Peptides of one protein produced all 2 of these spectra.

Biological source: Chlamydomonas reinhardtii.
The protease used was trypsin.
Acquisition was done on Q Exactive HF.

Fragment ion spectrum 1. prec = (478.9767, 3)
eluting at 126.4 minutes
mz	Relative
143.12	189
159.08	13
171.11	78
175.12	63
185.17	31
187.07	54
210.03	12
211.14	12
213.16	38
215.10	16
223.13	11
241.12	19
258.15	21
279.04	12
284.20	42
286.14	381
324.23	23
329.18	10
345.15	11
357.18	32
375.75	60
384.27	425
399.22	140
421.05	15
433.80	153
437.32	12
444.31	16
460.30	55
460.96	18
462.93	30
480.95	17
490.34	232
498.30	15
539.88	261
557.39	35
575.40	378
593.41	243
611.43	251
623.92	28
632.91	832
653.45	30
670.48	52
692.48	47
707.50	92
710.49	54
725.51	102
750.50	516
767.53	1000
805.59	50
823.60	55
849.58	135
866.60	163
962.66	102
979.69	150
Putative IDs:
* AVDAVLVPLLLRR, secure
Identified fragments: 143.12 a2 | 159.08 internal DA-CO | 171.11 b2 | 175.12 y1 | 185.17 internal VL-CO | 187.07 internal DA | 211.14 internal PL | 213.16 internal VL | 215.10 internal VD | 258.15 a3 | 284.20 internal AVL | 286.14 b3 | 324.23 internal PLL | 329.18 a4 | 357.18 b4 | 375.75 y6-NH3²⁺ | 384.27 y6²⁺ | 399.22 internal DAVL | 433.80 y7²⁺ | 444.31 y3 | 490.34 y8²⁺ | 539.88 y9²⁺ | 557.39 y4 | 575.40 y10²⁺ | 593.41 internal PLLLR | 632.91 y11²⁺ | 653.45 y5-NH3 | 670.48 y5 | 750.50 y6-NH3 | 767.53 y6 | 849.58 y7-NH3 | 866.60 y7 | 962.66 y8-NH3

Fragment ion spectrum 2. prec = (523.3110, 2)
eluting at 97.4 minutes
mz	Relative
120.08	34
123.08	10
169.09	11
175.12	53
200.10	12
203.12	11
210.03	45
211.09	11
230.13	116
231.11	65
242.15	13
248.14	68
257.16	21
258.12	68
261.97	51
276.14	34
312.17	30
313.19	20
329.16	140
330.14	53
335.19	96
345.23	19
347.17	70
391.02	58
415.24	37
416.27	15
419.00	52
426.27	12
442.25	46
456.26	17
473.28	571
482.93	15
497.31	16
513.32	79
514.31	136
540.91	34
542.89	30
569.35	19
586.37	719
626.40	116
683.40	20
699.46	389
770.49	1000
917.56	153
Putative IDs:
* QFALLGAAVR, secure
Identified fragments: 120.08 imm. F | 175.12 y1 | 200.10 internal GAA | 242.15 internal LGA | 248.14 a2 | 257.16 y2-NH3 | 258.12 b2-H2O | 276.14 b2 | 313.19 internal LGAA | 329.16 b3-H2O | 330.14 b3-NH3 | 345.23 y3 | 347.17 b3 | 416.27 y4 | 456.26 y5-NH3 | 473.28 y5 | 514.31 precursor-H2O²⁺ | 586.37 y6 | 699.46 y7 | 770.49 y8 | 917.56 y9

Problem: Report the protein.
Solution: Uncharacterized protein (CHLRE_07g324750v5, A0A2K3DJB0).

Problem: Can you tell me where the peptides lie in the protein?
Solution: QFALLGAAVR (125-134), AVDAVLVPLLLRR (368-380).

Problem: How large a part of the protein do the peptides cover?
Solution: Sequence coverage is 6% (23 of 382 residues).